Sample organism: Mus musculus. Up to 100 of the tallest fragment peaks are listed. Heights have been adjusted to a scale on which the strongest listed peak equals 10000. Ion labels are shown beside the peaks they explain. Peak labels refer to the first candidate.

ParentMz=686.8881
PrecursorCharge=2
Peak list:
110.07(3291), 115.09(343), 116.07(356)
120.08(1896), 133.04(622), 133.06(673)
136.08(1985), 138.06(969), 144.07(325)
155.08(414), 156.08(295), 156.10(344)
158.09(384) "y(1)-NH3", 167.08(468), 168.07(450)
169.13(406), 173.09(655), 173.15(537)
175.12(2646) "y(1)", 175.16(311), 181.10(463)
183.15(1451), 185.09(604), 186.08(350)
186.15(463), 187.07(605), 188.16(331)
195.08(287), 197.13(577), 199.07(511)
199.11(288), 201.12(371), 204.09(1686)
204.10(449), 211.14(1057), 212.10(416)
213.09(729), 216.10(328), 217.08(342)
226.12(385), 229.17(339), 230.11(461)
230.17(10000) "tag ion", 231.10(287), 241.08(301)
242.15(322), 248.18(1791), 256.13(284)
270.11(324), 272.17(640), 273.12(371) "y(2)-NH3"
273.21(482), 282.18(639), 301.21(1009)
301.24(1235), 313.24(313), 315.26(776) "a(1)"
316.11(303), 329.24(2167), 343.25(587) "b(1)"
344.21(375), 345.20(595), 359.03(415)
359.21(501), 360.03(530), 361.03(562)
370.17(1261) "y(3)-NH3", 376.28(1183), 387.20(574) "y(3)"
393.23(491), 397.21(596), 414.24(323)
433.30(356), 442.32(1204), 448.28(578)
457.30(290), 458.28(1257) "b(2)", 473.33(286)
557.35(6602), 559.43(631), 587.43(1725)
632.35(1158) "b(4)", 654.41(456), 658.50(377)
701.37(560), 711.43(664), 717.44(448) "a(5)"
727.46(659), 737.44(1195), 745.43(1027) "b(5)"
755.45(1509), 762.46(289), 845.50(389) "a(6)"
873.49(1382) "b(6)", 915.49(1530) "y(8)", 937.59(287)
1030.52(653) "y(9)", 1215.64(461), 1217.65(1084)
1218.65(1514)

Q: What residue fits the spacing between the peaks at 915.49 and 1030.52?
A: The gap is 115.03, which matches asparagine (N) with deamidation, residue mass 115.03.

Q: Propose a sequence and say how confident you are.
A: [+229.1629]-IN[+0.9840]SSLQLPDR
Conf.: 0.99

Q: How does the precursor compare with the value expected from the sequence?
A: The error is +4.0 ppm, given a calculated m/z of 686.8853.